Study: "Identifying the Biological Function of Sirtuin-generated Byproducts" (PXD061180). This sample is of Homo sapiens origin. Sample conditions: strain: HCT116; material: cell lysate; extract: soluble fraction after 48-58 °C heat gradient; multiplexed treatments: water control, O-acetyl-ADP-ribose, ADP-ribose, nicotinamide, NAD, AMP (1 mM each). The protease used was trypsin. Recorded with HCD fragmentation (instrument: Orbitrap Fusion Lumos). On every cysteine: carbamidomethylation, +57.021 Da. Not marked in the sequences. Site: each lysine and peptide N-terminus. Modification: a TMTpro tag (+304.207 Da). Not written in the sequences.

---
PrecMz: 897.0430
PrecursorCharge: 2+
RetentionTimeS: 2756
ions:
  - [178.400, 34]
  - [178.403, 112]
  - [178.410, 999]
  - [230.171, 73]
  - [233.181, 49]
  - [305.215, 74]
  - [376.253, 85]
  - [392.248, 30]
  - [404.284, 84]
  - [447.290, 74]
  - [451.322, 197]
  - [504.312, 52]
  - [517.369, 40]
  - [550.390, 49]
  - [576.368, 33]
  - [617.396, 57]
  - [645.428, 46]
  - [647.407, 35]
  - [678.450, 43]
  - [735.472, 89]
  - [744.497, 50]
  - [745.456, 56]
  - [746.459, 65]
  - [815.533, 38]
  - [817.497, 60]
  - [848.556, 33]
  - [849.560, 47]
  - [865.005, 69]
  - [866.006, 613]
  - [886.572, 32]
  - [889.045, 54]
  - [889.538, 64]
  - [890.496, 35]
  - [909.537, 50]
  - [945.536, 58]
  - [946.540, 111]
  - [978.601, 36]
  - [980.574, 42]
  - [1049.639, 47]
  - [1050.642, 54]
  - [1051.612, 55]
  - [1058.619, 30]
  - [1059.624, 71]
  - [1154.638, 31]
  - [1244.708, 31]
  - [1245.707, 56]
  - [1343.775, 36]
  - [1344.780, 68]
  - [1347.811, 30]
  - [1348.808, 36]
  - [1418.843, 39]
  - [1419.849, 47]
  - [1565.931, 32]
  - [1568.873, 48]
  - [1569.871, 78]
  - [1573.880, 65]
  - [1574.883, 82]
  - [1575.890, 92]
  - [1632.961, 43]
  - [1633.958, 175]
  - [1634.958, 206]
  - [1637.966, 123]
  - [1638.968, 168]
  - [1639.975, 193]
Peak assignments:
m/z 305.215: tag ion
m/z 376.253: b1
m/z 447.290: b2
m/z 451.322: y1
m/z 504.312: b3
m/z 550.390: y2
m/z 617.396: b4
m/z 678.450: y3
m/z 735.472: y4
m/z 745.456: b5
m/z 848.556: y5
m/z 945.536: b7
m/z 1058.619: b8
Peptide matches:
* AAGLQAEIGQVK (confidence 90%)
Mods: only the fixed ones | Molecular formula: C67[13C]14H139N17[15N]4O23 | Theoretical neutral mass: 1792.0704 Da | Intensity explained: 16% | Organism: Homo sapiens | Measured neutral mass: 1792.071 Da | Stretches of unproven order: A6-E7